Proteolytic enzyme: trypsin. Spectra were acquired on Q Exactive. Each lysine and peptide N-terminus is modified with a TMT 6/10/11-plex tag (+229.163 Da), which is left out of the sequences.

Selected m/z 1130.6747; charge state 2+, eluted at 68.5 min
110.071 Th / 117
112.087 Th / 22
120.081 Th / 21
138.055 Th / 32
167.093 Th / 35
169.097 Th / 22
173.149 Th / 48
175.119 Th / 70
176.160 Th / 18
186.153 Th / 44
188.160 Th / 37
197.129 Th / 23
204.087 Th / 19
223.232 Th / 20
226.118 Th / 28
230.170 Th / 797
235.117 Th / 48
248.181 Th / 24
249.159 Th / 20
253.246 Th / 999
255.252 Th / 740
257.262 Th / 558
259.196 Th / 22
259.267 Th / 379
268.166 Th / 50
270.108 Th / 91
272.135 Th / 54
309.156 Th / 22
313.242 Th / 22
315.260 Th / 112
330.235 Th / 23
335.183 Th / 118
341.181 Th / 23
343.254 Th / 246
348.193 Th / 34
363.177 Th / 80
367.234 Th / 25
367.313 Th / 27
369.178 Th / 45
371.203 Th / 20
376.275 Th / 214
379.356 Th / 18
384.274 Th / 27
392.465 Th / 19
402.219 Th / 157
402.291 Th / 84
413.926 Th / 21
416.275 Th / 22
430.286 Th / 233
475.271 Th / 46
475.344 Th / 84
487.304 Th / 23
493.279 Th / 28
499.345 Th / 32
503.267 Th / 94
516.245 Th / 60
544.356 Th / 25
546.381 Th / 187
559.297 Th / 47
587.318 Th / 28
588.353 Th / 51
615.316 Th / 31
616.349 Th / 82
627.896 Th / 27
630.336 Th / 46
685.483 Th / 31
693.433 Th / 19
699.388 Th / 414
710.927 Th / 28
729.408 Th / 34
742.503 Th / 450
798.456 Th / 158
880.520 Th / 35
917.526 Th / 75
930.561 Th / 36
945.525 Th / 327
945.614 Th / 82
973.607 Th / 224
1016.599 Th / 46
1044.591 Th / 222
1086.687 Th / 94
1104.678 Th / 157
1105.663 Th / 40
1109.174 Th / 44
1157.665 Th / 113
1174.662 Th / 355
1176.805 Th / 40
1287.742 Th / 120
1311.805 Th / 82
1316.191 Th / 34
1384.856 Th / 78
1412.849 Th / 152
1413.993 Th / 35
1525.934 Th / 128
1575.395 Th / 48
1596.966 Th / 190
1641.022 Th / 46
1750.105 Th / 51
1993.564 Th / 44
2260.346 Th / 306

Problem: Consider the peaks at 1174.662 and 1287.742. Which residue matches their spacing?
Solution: Gap of 113.080 observed, consistent with residue mass 113.084 for leucine or isoleucine (L/I).

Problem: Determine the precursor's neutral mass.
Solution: 2259.335 Da [(m/z − 1.00728) × 2].

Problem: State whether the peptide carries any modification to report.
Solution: Modifications to report: none.

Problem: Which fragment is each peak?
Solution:
intact tag	230.170
y11	1174.662
precursor	2260.346
b5	973.607
b12	1596.966
b2	402.219
b10	1412.849
b11	1525.934
y12	1287.742
b3	503.267
b6	1086.687
b9	1311.805
a5	945.614
b4	616.349
a10	1384.856
y1	175.119
y2-NH3	272.135
a4	588.353
y8(2+)	475.271
b13(2+)	880.520
b8(2+)	627.896
a1	259.196
imm. R-NH3	112.087
y3-NH3	371.203

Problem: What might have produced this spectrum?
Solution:
- GDTIKLPAGTIAYLVNR - 99%

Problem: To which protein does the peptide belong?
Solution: Vicilin (P13918, Pisum sativum), residues 122 to 138 (not unique: other genes encoding it, 5).

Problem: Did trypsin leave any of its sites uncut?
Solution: 1 (after K5).